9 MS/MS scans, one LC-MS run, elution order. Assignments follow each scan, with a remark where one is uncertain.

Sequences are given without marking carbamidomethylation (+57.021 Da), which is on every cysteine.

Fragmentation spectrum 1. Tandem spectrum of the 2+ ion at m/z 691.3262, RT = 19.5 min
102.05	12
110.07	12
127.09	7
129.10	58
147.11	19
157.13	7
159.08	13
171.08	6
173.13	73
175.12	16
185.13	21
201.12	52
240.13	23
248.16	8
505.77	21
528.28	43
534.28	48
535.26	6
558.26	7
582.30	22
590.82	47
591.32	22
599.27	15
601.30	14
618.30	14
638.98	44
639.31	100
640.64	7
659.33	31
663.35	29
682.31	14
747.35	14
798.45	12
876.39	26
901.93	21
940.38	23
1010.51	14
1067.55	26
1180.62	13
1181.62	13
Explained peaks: imm(E) (102.05) | a2 (157.13) | y1 (175.12) | b2 (185.13) | y10^2 (599.27) | y6-CH4SO (618.30) | prec-CH4SO^2 (659.33) | y6 (682.31) | y7-CH4SO (747.35) | y8-CH4SO (876.39) | y8 (940.38)
Interpretation: LAEKEETGM(+15.99)AMR [0.50]; LAEKEETGMAM(+15.99)R [0.40]
The doubt is over which residue is modified.
Protein: Protein-glutamine gamma-glutamyltransferase 2 (TGM2, P21980); Neutral mass: 1380.638 Da

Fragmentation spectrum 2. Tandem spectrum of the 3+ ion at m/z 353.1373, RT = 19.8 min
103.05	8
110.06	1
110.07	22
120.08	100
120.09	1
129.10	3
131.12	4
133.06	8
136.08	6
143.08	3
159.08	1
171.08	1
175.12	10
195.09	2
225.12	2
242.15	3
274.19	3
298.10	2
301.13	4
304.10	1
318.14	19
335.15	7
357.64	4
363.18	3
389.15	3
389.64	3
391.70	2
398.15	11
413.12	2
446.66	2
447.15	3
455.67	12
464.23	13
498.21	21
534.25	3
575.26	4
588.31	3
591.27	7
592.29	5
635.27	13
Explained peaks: imm(H) (110.07) | imm(F) (120.08) | imm(Y) (136.08) | y1 (175.12) | internal CH (298.10) | internal HY (301.13) | y4^2 (318.14) | y2 (335.15) | y5-NH3^2 (389.64) | y5^2 (398.15) | internal DCH (413.12) | y6-H2O^2 (446.66) | y6-NH3^2 (447.15) | y6^2 (455.67) | y3 (498.21) | y4 (635.27)
Interpretation: FDCHYCR [0.99]
Modified residues: only the fixed ones; Precursor error: -0.5 ppm; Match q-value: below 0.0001; Protein: Four and a half LIM domains protein 1 (FHL1, Q13642); Neutral mass: 1056.390 Da

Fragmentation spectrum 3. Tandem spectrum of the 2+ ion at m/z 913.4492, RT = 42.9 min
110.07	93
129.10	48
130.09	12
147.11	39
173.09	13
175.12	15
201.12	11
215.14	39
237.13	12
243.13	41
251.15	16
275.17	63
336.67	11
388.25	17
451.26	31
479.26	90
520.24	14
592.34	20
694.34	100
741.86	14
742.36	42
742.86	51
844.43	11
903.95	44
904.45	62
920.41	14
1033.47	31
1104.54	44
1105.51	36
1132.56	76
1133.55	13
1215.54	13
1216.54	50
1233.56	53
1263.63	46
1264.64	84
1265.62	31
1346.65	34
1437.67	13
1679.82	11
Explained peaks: y1-H2O (129.10) | y1-NH3 (130.09) | y1 (147.11) | b4 (520.24) | y6 (694.34) | prec-H2O^2 (904.45) | b7 (920.41) | b9 (1132.56) | y10-NH3 (1133.55)
Interpretation: EFKDREDLVPYTGEK [0.80]
Neutral mass: 1824.884 Da

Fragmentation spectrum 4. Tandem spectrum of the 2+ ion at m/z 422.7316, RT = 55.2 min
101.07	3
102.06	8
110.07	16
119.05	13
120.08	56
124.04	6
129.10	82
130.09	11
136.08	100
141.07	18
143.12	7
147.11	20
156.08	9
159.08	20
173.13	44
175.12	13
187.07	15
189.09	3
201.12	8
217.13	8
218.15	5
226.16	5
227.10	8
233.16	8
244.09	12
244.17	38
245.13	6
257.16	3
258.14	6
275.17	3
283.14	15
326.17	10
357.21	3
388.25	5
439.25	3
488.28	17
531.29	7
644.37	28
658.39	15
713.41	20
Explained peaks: imm(E) (102.06) | imm(F) (120.08) | y1-H2O (129.10) | y1-NH3 (130.09) | y1 (147.11) | a2 (159.08) | b2 (187.07) | y2-H2O (226.16) | b3 (244.09) | y2 (244.17) | y4 (488.28) | y6 (658.39)
Interpretation: GEGLPFPK [0.98]
Modified residues: none; Precursor error: -0.5 ppm; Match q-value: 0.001; Neutral mass: 843.449 Da

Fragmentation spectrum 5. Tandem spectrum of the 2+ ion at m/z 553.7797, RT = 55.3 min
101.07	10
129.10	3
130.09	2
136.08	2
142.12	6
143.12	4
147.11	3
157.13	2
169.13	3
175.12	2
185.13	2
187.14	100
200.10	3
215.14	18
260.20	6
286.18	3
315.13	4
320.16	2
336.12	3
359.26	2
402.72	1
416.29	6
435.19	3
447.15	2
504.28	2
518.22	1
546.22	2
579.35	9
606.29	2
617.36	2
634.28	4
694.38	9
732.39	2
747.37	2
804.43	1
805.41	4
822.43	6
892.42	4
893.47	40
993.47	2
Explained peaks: imm(Y) (136.08) | y1 (175.12) | a2 (187.14) | b2 (215.14) | y6 (892.42) | y7 (993.47)
Interpretation: ITYIDYYR [0.55]; ITTAMNNDVK [0.05]
The evidence is split between these peptides.
Neutral mass: 1105.545 Da
Probable second peptide in the scan: TIAQDYGVLK (2+), giving y1 (147.11) | y2 (260.20) | b3 (286.18) | y3 (359.26) | y4 (416.29) | y5 (579.35) | y6 (694.38) | y7 (822.43) | y8 (893.47)

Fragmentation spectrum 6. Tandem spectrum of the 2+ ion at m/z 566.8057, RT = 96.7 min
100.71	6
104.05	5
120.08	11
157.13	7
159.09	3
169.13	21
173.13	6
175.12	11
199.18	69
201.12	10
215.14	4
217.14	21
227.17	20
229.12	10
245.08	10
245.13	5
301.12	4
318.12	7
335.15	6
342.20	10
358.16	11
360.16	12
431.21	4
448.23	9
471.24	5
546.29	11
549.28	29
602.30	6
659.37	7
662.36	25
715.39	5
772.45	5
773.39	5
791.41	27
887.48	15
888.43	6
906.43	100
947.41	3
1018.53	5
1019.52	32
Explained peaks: y1 (175.12) | a2 (199.18) | internal LD-CO (201.12) | internal LT (215.14) | b2 (227.17) | internal LD (229.12) | internal DE (245.08) | y2-NH3 (318.12) | y2 (335.15) | b3 (342.20) | internal LDE (358.16) | y3-NH3 (431.21) | y3 (448.23) | b4 (471.24) | y4 (549.28) | y5 (662.36) | y6-H2O (773.39) | y6 (791.41) | y7-H2O (888.43) | y7 (906.43) | y8 (1019.52)
Interpretation: ILDELTLCR [0.99]
Modified residues: only the fixed ones; Precursor error: +0.9 ppm; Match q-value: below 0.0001; Neutral mass: 1131.597 Da

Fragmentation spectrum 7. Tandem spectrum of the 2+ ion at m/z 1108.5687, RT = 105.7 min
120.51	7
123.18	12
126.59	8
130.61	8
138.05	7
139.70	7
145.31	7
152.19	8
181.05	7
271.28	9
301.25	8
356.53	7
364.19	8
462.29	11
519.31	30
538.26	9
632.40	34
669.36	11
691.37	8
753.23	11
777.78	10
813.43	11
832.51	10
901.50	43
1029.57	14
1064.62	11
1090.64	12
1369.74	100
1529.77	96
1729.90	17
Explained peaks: b7-H2O (669.36) | y6 (691.37) | y8 (901.50) | y9 (1029.57) | y13 (1369.74) | y14 (1529.77) | y16 (1729.90)
Interpretation: GSQTLTVCPGSVQPLSSQTLR [0.90]
Modified residues: only the fixed ones; Precursor error: -1.7 ppm; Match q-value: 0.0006; Protein: Chondroitin sulfate proteoglycan 4 (CSPG4, Q6UVK1); Neutral mass: 2215.123 Da

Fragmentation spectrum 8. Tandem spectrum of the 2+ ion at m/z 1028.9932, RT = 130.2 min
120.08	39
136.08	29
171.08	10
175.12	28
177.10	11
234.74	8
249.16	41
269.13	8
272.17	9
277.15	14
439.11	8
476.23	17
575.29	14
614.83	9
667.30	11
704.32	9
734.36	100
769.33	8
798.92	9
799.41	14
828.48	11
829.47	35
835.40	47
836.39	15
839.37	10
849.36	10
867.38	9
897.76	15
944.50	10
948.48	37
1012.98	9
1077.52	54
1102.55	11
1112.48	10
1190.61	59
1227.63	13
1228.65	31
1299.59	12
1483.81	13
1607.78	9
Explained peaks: no assignments
Interpretation: not identified
Neutral mass: 2055.972 Da

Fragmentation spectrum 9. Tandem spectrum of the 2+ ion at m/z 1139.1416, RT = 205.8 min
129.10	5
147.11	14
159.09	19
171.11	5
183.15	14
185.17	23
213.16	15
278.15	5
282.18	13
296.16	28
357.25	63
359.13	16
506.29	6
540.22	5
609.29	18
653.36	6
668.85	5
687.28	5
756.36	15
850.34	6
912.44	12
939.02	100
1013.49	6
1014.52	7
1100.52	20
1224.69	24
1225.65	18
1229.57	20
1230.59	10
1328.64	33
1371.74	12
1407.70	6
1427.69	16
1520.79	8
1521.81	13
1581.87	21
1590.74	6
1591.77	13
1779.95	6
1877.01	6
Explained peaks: y1-H2O (129.10) | y1 (147.11) | a2 (185.17) | b2 (213.16) | internal TPP-H2O (278.15) | b3-H2O (282.18) | internal TPP (296.16) | y3 (357.25) | internal PPTPI (506.29) | internal PPTPIF (653.36) | y18^2 (939.02) | y12 (1224.69) | y13 (1371.74) | y15 (1581.87) | y18 (1877.01)
Interpretation: VISTPPTPIFPISDDVGAIPIK [0.90]
Modified residues: none; Precursor error: +0.8 ppm; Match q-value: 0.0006; Protein: Receptor-type tyrosine-protein phosphatase zeta (PTPRZ1, P23471); Neutral mass: 2276.269 Da

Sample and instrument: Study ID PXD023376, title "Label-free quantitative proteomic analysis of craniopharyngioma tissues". The sample comes from Homo sapiens. The digestion used trypsin. The measurements used Q Exactive Plus as the mass spectrometer and HCD for fragmentation.